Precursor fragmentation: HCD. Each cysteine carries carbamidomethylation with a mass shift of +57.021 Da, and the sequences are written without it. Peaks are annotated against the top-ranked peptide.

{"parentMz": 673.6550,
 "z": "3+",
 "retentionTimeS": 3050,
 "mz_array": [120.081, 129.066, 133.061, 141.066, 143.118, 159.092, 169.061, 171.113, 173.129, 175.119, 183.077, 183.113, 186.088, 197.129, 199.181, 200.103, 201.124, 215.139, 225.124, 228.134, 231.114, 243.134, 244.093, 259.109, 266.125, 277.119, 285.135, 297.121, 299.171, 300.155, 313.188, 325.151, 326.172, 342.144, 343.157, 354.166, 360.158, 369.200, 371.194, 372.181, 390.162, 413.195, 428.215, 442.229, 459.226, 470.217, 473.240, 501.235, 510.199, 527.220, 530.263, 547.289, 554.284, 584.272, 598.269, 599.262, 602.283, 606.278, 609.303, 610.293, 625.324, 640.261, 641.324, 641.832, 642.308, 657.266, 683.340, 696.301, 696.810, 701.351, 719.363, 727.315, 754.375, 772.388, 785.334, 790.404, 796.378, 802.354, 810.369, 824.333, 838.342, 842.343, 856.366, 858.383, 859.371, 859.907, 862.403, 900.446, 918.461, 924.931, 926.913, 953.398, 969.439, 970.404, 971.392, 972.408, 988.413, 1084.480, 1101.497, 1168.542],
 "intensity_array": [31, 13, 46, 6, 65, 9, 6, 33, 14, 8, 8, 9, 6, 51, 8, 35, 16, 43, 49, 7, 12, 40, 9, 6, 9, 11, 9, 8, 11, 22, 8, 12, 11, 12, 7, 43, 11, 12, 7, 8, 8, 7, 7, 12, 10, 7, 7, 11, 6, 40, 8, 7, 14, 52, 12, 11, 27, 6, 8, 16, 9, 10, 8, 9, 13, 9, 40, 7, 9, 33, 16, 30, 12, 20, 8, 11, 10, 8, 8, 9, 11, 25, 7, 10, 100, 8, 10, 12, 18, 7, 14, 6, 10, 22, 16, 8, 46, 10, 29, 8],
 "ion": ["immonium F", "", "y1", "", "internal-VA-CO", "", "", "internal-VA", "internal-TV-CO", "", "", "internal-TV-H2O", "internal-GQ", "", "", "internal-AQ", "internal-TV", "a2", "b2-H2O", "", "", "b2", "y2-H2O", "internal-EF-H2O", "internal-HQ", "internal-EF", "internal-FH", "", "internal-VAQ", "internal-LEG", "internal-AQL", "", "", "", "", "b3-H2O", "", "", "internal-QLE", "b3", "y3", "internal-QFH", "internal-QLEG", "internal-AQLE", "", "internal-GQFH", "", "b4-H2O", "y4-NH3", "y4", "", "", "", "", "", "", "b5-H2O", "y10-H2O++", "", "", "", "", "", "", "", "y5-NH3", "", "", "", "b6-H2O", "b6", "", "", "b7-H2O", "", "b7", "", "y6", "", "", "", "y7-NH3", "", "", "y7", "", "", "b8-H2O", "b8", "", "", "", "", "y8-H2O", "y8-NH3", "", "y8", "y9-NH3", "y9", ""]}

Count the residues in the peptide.
It has 17 residues.

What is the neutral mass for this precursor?
2017.943 Da, found by subtracting 1.00728 from the m/z and multiplying the difference by 3.

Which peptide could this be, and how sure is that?
ELEFTVAQLEGQFHQEN
Confidence: 99%

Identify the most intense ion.
mz=859.371; ion=y7; description=the last 7 residues (GQFHQEN), charge 1+

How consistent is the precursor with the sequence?
Referenced to the computed m/z of 673.6533, the error is +2.5 ppm.

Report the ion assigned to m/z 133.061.
That peak, m/z 133.061, is y1: the last residue (N), charge 1+.

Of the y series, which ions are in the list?
y1, y3, y4, y6, y7, y8 and y9.